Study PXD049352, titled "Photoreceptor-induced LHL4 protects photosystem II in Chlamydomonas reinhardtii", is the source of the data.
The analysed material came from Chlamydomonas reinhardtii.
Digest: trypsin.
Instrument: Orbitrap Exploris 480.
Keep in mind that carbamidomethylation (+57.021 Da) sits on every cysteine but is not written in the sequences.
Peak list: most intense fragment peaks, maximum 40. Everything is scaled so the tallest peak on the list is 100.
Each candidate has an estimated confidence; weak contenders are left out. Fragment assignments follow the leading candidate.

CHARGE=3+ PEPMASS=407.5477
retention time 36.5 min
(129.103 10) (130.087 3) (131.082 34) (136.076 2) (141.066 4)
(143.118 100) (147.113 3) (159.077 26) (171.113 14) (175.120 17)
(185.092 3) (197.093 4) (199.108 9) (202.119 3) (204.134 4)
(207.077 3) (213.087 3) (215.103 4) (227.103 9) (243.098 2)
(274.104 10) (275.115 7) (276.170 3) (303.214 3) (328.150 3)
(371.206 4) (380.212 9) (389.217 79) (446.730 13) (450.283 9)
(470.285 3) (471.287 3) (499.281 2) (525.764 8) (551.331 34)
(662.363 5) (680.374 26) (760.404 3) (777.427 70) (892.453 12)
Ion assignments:
131.082,int SA-CO
141.066,int SA-H2O
143.118,a2
159.077,int SA
171.113,b2
175.120,y1
185.092,int DP-CO
199.108,int PE-CO
213.087,int DP
227.103,int PE
274.104,int SAD
276.170,y4²⁺
303.214,y2
328.150,int PET
380.212,y6-H2O²⁺
389.217,y6²⁺
446.730,y7²⁺
450.283,y3
525.764,y9²⁺
551.331,y4
662.363,y5-H2O
680.374,y5
760.404,y6-NH3
777.427,y6
892.453,y7
Rank 1: GLSADPETFKR
Certainty: 99%
Modifications: none
Mass error: +1.3 ppm
Cleavages seen: 8 of 10
Precursor neutral mass: 1219.621 Da